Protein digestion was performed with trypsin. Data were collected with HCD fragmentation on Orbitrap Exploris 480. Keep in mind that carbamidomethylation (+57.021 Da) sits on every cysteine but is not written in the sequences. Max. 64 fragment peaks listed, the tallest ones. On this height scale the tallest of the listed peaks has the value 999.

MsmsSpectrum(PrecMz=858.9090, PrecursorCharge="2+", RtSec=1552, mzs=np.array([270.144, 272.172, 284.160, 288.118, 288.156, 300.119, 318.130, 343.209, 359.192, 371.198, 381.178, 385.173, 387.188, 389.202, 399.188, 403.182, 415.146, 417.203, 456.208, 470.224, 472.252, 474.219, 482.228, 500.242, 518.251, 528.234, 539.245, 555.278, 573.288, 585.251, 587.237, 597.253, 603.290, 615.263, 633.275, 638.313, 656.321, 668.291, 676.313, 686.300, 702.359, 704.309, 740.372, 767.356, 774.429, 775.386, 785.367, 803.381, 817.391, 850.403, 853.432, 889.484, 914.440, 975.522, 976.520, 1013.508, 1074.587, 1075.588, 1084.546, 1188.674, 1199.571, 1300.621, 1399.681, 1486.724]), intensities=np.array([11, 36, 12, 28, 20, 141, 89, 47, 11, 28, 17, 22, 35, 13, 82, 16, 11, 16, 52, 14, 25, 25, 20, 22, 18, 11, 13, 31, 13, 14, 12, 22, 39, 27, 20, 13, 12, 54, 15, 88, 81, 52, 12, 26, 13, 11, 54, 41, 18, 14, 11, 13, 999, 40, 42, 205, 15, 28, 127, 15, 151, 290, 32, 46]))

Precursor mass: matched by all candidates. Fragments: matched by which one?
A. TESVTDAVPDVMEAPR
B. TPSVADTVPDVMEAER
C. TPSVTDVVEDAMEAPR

Option A: TESVTDAVPDVMEAPR. The b and y ion matches total 19 for A, 0 for B and 4 for C.

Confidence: 99%
Annotation:
* 272.172 = y2
* 343.209 = y3
* 472.252 = y4
* 603.290 = y5
* 702.359 = y6
* 817.391 = y7
* 914.440 = y8
* 1013.508 = y9
* 1084.546 = y10
* 1199.571 = y11
* 1300.621 = y12
* 1399.681 = y13
* 1486.724 = y14
* 318.130 = b3
* 417.203 = b4
* 518.251 = b5
* 633.275 = b6
* 704.309 = b7
* 803.381 = b8
* 300.119 = b3-H2O
* 399.188 = b4-H2O
* 615.263 = b6-H2O
* 686.300 = b7-H2O
* 785.367 = b8-H2O
* 389.202 = a4
* 676.313 = a7
* 775.386 = a8
* 850.403 = prec-NH3(2+)
* 270.144 = int SVT-H2O
* 288.118 = int TDA
* 288.156 = int SVT
* 387.188 = int VTDA
* 403.182 = int SVTD